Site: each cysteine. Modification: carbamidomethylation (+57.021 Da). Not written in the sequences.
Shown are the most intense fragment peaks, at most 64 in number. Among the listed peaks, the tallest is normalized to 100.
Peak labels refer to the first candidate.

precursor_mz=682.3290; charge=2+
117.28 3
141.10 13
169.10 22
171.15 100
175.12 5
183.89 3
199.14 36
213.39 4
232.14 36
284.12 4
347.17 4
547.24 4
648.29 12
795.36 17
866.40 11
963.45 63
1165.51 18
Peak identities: y1 175.12; y2 232.14; y3 347.17; y6 648.29; y7 795.36; y8 866.40; y9 963.45; y11 1165.51; b2 199.14; a2 171.15; int PA-CO 141.10; int PA 169.10; int DPA 284.12
Ranked matches:
1) VVSDPAFTAEDGR (confidence 99%)
Molecular formula: C58H90N16O22
Mass error: +1.4 ppm
Share of listed intensity explained: 96%

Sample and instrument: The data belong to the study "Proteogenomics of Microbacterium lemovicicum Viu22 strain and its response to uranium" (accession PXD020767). Organism(s): Microbacterium sp. LEw-1055. Experimental condition: strain: Viu22. The digestion used trypsin. The instrument was Q Exactive HF.